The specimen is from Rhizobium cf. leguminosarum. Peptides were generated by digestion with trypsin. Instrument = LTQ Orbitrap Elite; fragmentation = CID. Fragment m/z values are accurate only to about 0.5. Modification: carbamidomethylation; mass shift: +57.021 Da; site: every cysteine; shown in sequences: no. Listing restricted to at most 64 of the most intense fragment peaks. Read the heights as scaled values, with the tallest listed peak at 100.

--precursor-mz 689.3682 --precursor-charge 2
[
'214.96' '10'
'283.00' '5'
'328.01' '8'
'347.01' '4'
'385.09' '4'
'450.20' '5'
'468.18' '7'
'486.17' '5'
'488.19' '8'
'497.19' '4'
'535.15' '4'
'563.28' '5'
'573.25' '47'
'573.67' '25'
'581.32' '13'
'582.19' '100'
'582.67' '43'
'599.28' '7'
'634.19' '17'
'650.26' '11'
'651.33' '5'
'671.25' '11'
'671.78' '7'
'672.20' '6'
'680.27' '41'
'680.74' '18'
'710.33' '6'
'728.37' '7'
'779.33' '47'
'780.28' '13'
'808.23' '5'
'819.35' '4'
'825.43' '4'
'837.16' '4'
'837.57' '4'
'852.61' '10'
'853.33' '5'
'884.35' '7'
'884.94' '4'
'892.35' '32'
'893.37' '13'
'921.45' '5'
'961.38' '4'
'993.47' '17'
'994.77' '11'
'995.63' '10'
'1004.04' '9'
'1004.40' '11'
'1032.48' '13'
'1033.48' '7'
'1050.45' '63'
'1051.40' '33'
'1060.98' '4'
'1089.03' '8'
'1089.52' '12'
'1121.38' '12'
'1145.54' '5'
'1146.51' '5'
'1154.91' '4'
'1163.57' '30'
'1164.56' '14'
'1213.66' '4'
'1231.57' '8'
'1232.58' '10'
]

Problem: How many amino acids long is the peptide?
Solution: Residues: 13.

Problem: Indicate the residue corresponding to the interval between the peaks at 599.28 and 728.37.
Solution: The two peaks differ by 129.09; this matches glutamate (E), residue mass 129.04.

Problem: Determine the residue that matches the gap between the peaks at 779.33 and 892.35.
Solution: For a gap of 113.02, the match is leucine or isoleucine (L/I), with residue mass 113.08.

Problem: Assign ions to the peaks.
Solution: 582.19 y11^2+, 1050.45 y10, 573.25 y11-H2O^2+, 779.33 y7, 680.27 parent-H2O^2+, 1051.40 y10 13C, 892.35 y8, 1163.57 y11, 993.47 y9, 1164.56 y11 13C, 1032.48 y10-H2O, 581.32 b6-H2O, 893.37 y8 13C, 780.28 y7 13C, 650.26 y6, 214.96 b2, 1231.57 b12, 728.37 b7, 468.18 b5-H2O, 599.28 b6, 710.33 b7-H2O, 1145.54 y11-H2O, 486.17 b5, 651.33 y6 13C, 1213.66 b12-H2O, 535.15 y5, 497.19 y9^2+, 825.43 b8-H2O, 385.09 b4

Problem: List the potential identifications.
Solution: {"TLIGTIEDTMGVK": "near certain"}

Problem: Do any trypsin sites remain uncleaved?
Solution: Zero.

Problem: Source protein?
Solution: Alanine--tRNA ligase (alaS, A0A154ID90, Rhizobium leguminosarum), residues 252 to 264 (not unique: other genes encoding it, 1).

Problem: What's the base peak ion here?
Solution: That peak, m/z 582.19, is y11^2+: the last 11 residues (IGTIEDTMGVK), charge 2+.